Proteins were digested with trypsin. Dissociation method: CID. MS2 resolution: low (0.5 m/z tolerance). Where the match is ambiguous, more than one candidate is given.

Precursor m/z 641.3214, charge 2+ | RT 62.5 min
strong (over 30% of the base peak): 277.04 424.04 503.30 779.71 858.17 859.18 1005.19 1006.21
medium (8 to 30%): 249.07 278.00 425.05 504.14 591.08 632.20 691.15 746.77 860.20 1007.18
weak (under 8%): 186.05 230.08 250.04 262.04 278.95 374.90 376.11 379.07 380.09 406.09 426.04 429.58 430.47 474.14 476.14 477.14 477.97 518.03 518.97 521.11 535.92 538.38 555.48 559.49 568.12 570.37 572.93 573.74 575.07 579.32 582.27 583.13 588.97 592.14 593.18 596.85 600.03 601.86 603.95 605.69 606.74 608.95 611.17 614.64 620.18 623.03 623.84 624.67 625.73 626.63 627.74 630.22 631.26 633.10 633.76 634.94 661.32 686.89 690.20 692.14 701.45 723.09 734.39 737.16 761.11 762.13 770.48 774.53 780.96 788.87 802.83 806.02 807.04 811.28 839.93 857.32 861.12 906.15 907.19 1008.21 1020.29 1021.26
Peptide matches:
1. FEFPAVDTLDK (0.99)
Calculated mass: 1280.6289 Da
Precursor mass error: -0.5 ppm
Explained intensity: 62%
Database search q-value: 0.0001
Neutral mass: 1280.628 Da
Order not fixed by the main ion series: F1-E2, D10-K11
Assigned peaks: y8 at 858.17, y9 2+ at 503.30, b2 at 277.04, y9 at 1005.19, y8 isotope at 859.18, b3 at 424.04, y9 isotope at 1006.21, a2 at 249.07, y5 at 591.08, b3 isotope at 425.05, prec-H2O 2+ at 632.20, b6 at 691.15, y8 2+ at 429.58, y4 at 476.14, y7 at 761.11, b6 isotope at 692.14, y6 at 690.20, b9 at 1020.29, b4 at 521.11, y4 isotope at 477.14, y3 at 374.90, y7 isotope at 762.13, b9 isotope at 1021.26